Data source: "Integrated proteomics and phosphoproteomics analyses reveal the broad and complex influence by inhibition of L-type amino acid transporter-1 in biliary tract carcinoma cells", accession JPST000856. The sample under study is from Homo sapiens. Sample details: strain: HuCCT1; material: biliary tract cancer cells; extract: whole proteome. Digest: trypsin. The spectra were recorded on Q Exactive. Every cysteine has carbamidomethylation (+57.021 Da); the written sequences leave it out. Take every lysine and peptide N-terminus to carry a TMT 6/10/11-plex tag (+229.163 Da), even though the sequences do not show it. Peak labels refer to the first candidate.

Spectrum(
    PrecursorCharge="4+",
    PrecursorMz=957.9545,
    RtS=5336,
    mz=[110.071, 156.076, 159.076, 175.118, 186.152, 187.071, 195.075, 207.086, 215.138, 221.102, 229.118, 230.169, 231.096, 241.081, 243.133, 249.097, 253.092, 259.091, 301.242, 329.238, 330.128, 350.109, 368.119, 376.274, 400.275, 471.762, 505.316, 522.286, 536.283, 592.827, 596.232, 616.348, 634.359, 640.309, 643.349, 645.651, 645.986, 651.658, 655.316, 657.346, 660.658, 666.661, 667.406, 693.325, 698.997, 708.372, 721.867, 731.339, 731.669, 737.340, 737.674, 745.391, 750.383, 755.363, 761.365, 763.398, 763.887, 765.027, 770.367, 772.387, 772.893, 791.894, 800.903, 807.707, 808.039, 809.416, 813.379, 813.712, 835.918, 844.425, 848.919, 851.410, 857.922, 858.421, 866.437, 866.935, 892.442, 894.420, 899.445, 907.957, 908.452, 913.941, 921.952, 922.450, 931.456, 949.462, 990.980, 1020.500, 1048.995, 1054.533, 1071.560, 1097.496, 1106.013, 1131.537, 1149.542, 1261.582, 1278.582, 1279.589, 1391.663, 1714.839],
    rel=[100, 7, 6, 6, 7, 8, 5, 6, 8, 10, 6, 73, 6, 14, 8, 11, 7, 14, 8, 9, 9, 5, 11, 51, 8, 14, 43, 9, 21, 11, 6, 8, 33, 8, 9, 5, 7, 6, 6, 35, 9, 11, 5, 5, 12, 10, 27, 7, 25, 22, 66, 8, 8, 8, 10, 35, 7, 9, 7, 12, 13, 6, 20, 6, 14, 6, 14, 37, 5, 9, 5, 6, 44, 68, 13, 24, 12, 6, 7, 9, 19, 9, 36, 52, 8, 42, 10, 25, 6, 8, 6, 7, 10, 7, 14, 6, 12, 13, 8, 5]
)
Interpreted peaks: 110.07 immonium H | 159.08 internal TG | 187.07 internal GE | 215.14 internal EL-CO | 229.12 internal VE | 230.17 intact tag | 231.10 internal ET | 241.08 internal EE-H2O | 243.13 internal EL | 253.09 internal HN[+0.9840] | 259.09 internal EE | 301.24 a1 | 329.24 b1 | 330.13 internal N[+0.9840]DV | 368.12 internal HN[+0.9840]D | 376.27 y1 | 400.28 b2 | 471.76 b6++ | 505.32 y2 | 536.28 b7++ | 592.83 b8++ | 616.35 y3-H2O | 634.36 y3 | 657.35 b9++ | 660.66 b15+++ | 667.41 b4-NH3 | 699.00 b16+++ | 721.87 b10++ | 737.34 b17+++ | 745.39 y4-H2O | 763.40 y4 | 770.37 b18+++ | 772.39 b11++ | 772.89 b11++ iso1 | 791.89 b12-H2O++ | 800.90 b12++ | 813.38 b19+++ | 813.71 b19+++ iso1 | 848.92 b13-H2O++ | 857.92 b13++ | 858.42 b13++ iso1 | 892.44 y5 | 921.95 b14++ | 922.45 b14++ iso1 | 931.46 y6-H2O | 949.46 y6 | 1020.50 y7 | 1054.53 b7-NH3 | 1071.56 b7 | 1131.54 y8-H2O | 1149.54 y8 | 1278.58 y9 | 1279.59 y9 iso1 | 1391.66 y10 | 1714.84 b13
Potential peptides:
1) VAQREEELEETGNQHN[+0.9840]DVEIEEAGEEEEK: weak
2) VAQREEELEETGNQ[+0.9840]HNDVEIEEAGEEEEK: very weak
3) VAQREEELEETGNQHNDVEIEEAGEEEEK with an M+1 precursor: very weak
4) VAQREEELEETGN[+0.9840]QHNDVEIEEAGEEEEK: very weak
Taxon: Homo sapiens
Measured neutral mass: 3827.789 Da